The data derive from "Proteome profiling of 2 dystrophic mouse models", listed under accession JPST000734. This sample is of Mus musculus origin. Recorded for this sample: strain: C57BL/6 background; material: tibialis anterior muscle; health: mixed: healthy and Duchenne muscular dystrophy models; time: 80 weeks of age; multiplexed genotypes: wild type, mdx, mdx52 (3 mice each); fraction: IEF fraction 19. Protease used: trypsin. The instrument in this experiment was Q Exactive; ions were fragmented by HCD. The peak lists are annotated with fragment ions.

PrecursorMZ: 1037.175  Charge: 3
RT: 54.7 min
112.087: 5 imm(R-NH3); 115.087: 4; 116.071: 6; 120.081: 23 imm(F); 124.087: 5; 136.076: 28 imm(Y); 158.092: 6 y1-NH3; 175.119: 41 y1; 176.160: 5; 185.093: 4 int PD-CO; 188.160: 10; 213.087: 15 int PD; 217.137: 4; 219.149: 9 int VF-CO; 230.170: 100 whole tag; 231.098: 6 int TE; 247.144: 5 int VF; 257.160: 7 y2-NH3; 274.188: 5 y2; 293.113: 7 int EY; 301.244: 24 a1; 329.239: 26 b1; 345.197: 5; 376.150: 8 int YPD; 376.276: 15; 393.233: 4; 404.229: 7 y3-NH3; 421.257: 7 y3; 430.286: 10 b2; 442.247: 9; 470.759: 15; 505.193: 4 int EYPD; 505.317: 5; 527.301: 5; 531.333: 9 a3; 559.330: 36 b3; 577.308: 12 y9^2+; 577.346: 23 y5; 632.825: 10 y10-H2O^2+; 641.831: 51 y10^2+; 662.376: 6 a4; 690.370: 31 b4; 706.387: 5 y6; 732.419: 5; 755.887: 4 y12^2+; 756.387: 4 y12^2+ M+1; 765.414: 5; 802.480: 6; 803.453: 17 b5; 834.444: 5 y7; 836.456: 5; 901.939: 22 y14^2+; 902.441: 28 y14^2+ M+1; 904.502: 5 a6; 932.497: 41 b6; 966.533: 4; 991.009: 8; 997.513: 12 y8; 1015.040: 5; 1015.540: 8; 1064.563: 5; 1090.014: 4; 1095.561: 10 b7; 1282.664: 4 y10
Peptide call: [+229.1629]-VTEMLEYPDYELDERYQEGVFVR (99%)
Formula: C137[13C]4H210N31[15N]O45S | Theoretical neutral mass: 3108.4953 Da | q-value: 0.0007 | Species: Mus musculus | Order not fixed by the main ion series: P8-D9, Y10-E11, L12-D13, G19-V20